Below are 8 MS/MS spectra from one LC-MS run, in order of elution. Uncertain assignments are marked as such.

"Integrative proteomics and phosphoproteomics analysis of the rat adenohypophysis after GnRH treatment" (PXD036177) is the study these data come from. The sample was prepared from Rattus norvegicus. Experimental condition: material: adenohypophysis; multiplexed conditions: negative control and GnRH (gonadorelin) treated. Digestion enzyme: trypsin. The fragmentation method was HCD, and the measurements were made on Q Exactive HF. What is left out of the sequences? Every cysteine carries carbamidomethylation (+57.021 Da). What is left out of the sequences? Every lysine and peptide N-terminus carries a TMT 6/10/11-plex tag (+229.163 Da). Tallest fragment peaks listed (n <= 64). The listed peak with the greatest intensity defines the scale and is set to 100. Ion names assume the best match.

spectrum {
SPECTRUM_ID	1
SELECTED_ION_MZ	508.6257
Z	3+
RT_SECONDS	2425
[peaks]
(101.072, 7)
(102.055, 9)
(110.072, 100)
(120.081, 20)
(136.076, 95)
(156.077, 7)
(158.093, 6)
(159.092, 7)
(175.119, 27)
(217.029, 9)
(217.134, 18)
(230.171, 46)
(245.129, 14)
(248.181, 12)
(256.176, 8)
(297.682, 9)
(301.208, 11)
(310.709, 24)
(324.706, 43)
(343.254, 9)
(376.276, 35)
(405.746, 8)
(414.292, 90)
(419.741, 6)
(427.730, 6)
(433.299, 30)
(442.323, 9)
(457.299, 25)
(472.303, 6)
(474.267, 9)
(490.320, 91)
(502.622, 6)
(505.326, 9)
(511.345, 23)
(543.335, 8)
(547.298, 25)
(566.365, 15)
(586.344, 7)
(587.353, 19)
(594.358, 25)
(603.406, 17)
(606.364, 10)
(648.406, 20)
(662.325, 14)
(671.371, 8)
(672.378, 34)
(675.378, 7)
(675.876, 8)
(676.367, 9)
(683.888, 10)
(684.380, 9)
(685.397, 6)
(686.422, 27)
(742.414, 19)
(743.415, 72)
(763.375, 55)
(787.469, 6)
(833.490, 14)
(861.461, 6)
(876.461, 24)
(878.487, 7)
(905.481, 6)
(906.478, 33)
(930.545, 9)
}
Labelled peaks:
- 110.07: imm. H
- 158.09: y1-NH3
- 159.09: imm. W
- 175.12: y1
- 230.17: whole tag
- 301.21: b1
- 324.71: b4²⁺
- 414.29: b2
- 502.62: p-H2O³⁺
- 511.35: b3
- 547.30: y4
- 648.41: b4
- 662.33: y5
- 675.38: b10²⁺
- 675.88: b10²⁺ M+1
- 763.38: y6
- 876.46: y7
Likeliest peptide: ALPHITDVSWR
How sure: 0.99
Theoretical neutral mass: 1522.8459 Da
Bonds covered: 8 of 10
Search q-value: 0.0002
Measured neutral mass: 1522.855 Da
Order not shown by the fragments: V8-W10

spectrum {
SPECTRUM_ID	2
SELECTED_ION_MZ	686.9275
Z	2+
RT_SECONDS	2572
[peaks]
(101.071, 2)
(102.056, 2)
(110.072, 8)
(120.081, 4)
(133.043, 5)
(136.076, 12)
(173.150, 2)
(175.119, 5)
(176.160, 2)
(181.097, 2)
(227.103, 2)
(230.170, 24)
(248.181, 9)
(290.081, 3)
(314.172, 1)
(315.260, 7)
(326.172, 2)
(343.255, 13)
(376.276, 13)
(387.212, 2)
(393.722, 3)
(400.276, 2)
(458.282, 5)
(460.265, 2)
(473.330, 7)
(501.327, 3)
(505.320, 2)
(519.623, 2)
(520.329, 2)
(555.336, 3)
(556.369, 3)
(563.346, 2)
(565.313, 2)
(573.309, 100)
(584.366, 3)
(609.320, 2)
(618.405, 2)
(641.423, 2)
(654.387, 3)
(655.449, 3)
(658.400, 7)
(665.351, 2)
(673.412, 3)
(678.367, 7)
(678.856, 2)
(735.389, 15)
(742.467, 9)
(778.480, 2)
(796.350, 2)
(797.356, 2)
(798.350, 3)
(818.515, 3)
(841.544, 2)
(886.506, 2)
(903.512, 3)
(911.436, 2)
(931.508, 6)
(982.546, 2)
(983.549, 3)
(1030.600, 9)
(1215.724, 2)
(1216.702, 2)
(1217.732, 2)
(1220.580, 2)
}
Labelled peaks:
- 102.06: imm. E
- 230.17: whole tag
- 315.26: a1
- 343.26: b1
- 376.28: y1
- 505.32: y2
- 555.34: b3
- 618.41: y3
- 818.52: y5
- 1030.60: y7
Likeliest peptide: LPDTVLEK
How sure: 0.90
Theoretical neutral mass: 1371.8379 Da
Bonds covered: 5 of 7
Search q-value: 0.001
Measured neutral mass: 1371.840 Da
Order not shown by the fragments: P2-D3, T4-V5

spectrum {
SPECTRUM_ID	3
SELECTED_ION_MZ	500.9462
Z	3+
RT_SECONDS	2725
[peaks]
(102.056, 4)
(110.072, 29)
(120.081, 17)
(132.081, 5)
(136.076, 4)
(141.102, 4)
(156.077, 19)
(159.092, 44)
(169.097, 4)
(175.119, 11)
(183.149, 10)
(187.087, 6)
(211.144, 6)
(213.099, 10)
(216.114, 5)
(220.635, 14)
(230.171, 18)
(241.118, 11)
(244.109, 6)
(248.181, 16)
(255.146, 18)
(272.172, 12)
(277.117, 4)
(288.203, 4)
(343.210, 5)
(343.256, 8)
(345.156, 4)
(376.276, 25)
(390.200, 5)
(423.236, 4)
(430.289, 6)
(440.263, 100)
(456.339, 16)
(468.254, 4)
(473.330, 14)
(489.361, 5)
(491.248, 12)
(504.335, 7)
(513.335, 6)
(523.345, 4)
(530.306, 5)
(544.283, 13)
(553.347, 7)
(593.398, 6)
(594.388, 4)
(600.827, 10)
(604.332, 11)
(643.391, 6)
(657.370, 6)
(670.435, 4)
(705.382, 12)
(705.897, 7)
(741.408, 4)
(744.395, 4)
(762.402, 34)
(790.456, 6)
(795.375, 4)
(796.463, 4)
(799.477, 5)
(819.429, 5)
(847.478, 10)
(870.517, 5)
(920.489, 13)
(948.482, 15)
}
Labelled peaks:
- 141.10: int(PA-CO)
- 159.09: imm. W
- 169.10: int(PA)
- 175.12: y1
- 183.15: int(IP-CO)
- 211.14: int(IP)
- 216.11: int(GW-CO)
- 220.64: y4²⁺
- 230.17: whole tag
- 244.11: int(GW)
- 255.15: y2-NH3
- 272.17: y2
- 343.21: y3
- 345.16: int(TGW)
- 390.20: b1
- 423.24: y4-NH3
- 440.26: y4
- 491.25: b2
- 553.35: y5
- 604.33: b3
- 705.38: b4
- 744.40: b5-H2O
- 762.40: b5
- 920.49: a6
- 948.48: b6
Likeliest peptide: CTITGWIPAPR
How sure: 0.99
Theoretical neutral mass: 1499.8122 Da
Bonds covered: 10 of 10
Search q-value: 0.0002
Measured neutral mass: 1499.817 Da
Order not shown by the fragments: none

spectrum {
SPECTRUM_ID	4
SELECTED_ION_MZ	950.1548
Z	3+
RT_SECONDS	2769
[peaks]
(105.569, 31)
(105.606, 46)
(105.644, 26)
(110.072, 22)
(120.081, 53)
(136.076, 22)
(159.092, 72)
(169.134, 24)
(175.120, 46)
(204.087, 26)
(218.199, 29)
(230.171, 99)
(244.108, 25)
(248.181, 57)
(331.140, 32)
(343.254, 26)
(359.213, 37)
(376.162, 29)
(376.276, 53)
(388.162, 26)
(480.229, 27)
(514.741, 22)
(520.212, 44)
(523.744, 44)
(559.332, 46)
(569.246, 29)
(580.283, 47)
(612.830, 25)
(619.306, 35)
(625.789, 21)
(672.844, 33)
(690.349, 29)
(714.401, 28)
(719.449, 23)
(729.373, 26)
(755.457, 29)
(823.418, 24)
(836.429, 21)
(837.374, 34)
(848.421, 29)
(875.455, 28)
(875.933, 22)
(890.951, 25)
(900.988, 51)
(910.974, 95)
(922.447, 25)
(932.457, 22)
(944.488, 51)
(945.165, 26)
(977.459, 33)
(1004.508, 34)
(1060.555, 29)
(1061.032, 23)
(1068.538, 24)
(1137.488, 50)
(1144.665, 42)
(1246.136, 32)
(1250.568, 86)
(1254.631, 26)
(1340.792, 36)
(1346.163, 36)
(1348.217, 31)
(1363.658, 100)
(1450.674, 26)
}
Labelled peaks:
- 120.08: imm. F
- 136.08: imm. Y
- 175.12: y1
- 230.17: whole tag
- 359.21: b1
- 612.83: b8²⁺
- 714.40: b4
- 729.37: y5
- 875.46: b14²⁺
- 890.95: y15²⁺
- 944.49: p-NH3³⁺
- 1060.56: b17²⁺
- 1068.54: b7
Likeliest peptide: EIQNPQERPGLGSNPCIPFFYR
How sure: 0.90
Theoretical neutral mass: 2847.4329 Da
Bonds covered: 7 of 21
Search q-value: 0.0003
Measured neutral mass: 2847.443 Da
Order not shown by the fragments: I2-N4, P5-E7, P9-N14, P15-I17, P18-Y21

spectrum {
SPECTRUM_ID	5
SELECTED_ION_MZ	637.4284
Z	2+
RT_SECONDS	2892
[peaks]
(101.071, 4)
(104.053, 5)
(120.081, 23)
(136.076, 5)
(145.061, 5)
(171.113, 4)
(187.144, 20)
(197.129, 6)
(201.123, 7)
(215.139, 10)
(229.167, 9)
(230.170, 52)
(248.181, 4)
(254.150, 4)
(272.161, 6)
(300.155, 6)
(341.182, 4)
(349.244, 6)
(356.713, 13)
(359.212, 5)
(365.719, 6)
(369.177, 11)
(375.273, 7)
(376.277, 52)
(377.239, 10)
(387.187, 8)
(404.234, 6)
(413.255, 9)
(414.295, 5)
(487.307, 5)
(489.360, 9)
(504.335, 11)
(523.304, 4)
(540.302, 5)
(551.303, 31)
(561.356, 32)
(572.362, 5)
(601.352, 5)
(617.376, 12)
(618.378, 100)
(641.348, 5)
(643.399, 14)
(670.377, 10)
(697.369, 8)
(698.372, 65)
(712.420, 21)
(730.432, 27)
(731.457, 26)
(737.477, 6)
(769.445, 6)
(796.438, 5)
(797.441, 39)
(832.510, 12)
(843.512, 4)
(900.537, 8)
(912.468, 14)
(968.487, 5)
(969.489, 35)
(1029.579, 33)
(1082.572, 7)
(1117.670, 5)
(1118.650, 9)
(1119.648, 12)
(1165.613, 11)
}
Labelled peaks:
- 230.17: whole tag
- 359.21: b1
- 376.28: y1
- 489.36: y2
Likeliest peptide: ELLSIIK
How sure: 0.35
Other possibilities: ELISIIK (0.35); EIISLLK (0.05); ELLSLLK (0.05)
Mass alone cannot separate the I and L versions.
Measured neutral mass: 1272.842 Da

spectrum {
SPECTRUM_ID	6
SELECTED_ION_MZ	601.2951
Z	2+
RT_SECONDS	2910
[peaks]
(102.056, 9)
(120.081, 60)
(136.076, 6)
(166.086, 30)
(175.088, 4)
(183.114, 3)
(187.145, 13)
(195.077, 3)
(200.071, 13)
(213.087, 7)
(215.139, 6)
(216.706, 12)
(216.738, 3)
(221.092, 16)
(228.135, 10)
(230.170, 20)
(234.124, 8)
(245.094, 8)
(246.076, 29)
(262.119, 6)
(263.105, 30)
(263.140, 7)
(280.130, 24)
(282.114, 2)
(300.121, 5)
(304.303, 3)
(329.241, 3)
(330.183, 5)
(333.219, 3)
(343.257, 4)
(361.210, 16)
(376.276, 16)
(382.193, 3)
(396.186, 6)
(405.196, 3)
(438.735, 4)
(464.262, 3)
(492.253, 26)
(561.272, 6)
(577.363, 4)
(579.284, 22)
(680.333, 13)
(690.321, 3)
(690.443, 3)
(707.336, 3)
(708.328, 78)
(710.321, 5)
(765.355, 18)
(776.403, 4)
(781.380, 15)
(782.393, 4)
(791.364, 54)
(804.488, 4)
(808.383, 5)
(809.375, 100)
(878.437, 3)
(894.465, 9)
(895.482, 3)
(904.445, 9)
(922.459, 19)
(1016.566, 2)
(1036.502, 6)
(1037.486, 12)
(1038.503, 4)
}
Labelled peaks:
- 102.06: imm. E
- 120.08: imm. F
- 166.09: y1
- 187.15: int(TL-CO)
- 215.14: int(TL)
- 228.14: int(LN)
- 230.17: whole tag
- 262.12: y2-H2O
- 263.11: y2-NH3
- 280.13: y2
- 333.22: a1
- 361.21: b1
- 464.26: a2
- 492.25: b2
- 561.27: b3-H2O
- 579.28: b3
- 680.33: a4
- 690.32: b4-H2O
- 708.33: b4
- 781.38: a5
- 791.36: b5-H2O
- 809.38: b5
- 894.47: a6
- 904.45: b6-H2O
- 922.46: b6
- 1036.50: b7
Likeliest peptide: MMSETLNF
How sure: 0.99
Theoretical neutral mass: 1200.5722 Da
Bonds covered: 7 of 7
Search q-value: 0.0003
Measured neutral mass: 1200.576 Da
Order not shown by the fragments: none

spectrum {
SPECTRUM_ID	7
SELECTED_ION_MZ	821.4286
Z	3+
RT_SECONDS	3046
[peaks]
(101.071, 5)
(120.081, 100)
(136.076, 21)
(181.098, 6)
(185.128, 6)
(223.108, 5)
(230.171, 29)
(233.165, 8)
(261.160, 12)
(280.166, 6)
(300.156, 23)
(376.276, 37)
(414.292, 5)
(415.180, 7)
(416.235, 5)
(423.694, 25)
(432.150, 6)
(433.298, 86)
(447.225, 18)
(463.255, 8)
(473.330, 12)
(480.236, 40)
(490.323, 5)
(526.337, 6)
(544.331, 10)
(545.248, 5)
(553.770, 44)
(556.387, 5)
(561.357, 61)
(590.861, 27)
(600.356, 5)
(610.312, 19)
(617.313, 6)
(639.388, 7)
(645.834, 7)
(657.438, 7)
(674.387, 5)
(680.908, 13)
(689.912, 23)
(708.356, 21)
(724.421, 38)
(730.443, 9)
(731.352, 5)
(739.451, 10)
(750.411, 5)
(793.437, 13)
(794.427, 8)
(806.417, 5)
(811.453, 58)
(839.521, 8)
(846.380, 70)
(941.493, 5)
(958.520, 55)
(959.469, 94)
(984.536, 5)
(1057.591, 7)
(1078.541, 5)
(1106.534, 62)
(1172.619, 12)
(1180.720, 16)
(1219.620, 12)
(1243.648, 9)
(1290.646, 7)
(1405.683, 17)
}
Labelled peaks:
- 101.07: imm. Q
- 120.08: imm. F
- 136.08: imm. Y
- 185.13: int(LA)
- 230.17: whole tag
- 233.17: int(LF-CO)
- 261.16: int(LF)
- 300.16: int(LAD)
- 376.28: y1
- 416.24: b2
- 433.30: y2
- 447.23: int(FLAD)
- 544.33: y3-NH3
- 561.36: y3
- 617.31: b4
- 724.42: y4
- 731.35: b5
- 793.44: y5-H2O
- 794.43: y5-NH3
- 811.45: y5
- 846.38: b6
- 941.49: y6-NH3
- 958.52: y6
- 959.47: b7
- 1057.59: y7
- 1078.54: a8
- 1106.53: b8
- 1172.62: y8
- 1219.62: b9
- 1243.65: y9
- 1290.65: b10
- 1405.68: b11
Likeliest peptide: GESNNDLFLADVFSYQGK
How sure: 0.99
Theoretical neutral mass: 2461.2531 Da
Bonds covered: 15 of 17
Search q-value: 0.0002
Measured neutral mass: 2461.264 Da
Order not shown by the fragments: G1-E2, S3-N4

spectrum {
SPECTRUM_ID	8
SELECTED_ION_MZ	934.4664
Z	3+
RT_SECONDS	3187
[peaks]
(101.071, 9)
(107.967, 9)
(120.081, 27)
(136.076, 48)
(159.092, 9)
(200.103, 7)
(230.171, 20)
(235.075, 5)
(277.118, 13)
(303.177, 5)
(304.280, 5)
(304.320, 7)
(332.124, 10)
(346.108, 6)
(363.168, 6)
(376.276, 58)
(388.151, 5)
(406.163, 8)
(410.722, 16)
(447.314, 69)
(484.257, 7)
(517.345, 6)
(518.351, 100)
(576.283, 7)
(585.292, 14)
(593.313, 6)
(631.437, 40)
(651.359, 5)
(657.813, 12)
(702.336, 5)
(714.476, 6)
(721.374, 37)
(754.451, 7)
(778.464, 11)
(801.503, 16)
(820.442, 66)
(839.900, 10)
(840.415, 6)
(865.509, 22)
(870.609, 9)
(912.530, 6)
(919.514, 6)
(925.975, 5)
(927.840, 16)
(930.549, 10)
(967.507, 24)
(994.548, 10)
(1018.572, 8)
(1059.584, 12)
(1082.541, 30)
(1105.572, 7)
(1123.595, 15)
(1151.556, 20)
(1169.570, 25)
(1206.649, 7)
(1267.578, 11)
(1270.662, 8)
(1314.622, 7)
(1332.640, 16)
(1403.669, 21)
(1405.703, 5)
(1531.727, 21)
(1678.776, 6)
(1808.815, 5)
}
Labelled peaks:
- 101.07: imm. Q
- 120.08: imm. F
- 136.08: imm. Y
- 200.10: int(AQ)
- 230.17: whole tag
- 235.08: int(SM[+15.9949])
- 277.12: int(FE)
- 363.17: int(YAQ)
- 376.28: y1
- 388.15: int(FEE-H2O)
- 406.16: int(FEE)
- 447.31: y2
- 518.35: y3
- 593.31: b3
- 631.44: y4
- 714.48: y5-CH4SO
- 721.37: b4
- 778.46: y5
- 801.50: y6-CH4SO
- 820.44: b5
- 865.51: y6
- 930.55: y7-CH4SO
- 967.51: b6
- 994.55: y7
- 1059.58: y8-CH4SO
- 1082.54: b7
- 1105.57: y8-H2O
- 1123.60: y8
- 1151.56: b8-H2O
- 1169.57: b8
- 1270.66: y9
- 1314.62: b9-H2O
- 1332.64: b9
- 1403.67: b10
- 1531.73: b11
- 1678.78: b12
Likeliest peptide: DFTQVFDSYAQFEESM[+15.9949]IAAK
How sure: 0.99
Theoretical neutral mass: 2800.3671 Da
Bonds covered: 17 of 19
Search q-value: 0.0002
Measured neutral mass: 2800.377 Da
Order not shown by the fragments: D1-T3